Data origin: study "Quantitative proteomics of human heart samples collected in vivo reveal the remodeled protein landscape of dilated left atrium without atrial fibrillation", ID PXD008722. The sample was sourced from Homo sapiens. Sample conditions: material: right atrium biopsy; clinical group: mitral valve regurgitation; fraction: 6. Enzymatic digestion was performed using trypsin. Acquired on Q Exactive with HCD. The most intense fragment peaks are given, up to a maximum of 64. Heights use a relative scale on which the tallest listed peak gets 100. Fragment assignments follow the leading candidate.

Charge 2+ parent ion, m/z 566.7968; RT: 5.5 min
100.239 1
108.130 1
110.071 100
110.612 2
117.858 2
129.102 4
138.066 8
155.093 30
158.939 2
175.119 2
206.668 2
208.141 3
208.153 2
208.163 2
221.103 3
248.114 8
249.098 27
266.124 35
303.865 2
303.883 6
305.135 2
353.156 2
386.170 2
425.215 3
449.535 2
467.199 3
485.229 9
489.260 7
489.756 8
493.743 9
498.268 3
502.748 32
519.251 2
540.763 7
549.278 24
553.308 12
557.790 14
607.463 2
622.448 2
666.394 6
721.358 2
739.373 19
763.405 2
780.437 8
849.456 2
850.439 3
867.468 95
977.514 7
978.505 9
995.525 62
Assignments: {"110.071": "imm H", "129.102": "y1-H2O", "248.114": "b2-H2O", "249.098": "b2-NH3", "266.124": "b2", "353.156": "b3", "467.199": "b4", "485.229": "b8-NH3++", "489.260": "y8-H2O++", "489.756": "y8-NH3++", "493.743": "b8++", "498.268": "y8++", "553.308": "y4", "557.790": "p-H2O++", "666.394": "y5", "763.405": "y6-NH3", "780.437": "y6", "849.456": "y7-H2O", "850.439": "y7-NH3", "867.468": "y7", "977.514": "y8-H2O", "978.505": "y8-NH3", "995.525": "y8"}
Ranking: {"HQSNISYRK": "firm"}
Mods: none
Error: +0.5 ppm
Matched intensity: 73%
Backbone bonds with an ion: 6 of 8
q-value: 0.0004
Precursor neutral mass: 1131.579 Da
Order not shown by the fragments: S6-R8